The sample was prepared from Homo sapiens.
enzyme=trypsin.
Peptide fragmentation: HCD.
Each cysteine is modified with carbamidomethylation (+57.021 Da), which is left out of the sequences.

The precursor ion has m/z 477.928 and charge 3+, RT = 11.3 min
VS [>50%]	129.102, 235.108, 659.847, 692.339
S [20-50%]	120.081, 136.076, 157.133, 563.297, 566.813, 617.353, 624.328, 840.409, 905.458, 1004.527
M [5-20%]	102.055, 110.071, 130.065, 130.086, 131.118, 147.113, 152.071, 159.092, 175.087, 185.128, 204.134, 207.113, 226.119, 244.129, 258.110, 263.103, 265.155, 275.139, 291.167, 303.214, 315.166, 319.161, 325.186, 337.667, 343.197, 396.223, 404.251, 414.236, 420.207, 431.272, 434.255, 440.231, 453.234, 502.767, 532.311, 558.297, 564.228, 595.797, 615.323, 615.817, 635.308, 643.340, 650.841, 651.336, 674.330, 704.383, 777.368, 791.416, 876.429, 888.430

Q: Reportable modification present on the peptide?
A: No modifications to list.

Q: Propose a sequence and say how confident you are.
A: LADKVNSSWQRK (99%)

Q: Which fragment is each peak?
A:
y1 147.11
y2 303.21
y3 431.27
y4 617.35
y5 704.38
y6 791.42
y7 905.46
y7(2+) 453.23
y8 1004.53
y8(2+) 502.77
y9(2+) 566.81
y10(2+) 624.33
y11(2+) 659.85
y11(3+) 440.23
b2 185.13
b11(2+) 643.34
y1-18 129.10
y1-17 130.09
y7-17 888.43
y9-17(2+) 558.30
y10-18(2+) 615.32
y10-17(2+) 615.82
y11-18(2+) 650.84
y11-17(2+) 651.34
a2 157.13
internal DK 244.13
internal ADK 315.17
internal DKV 343.20
internal ADKV 414.24
immonium W 159.09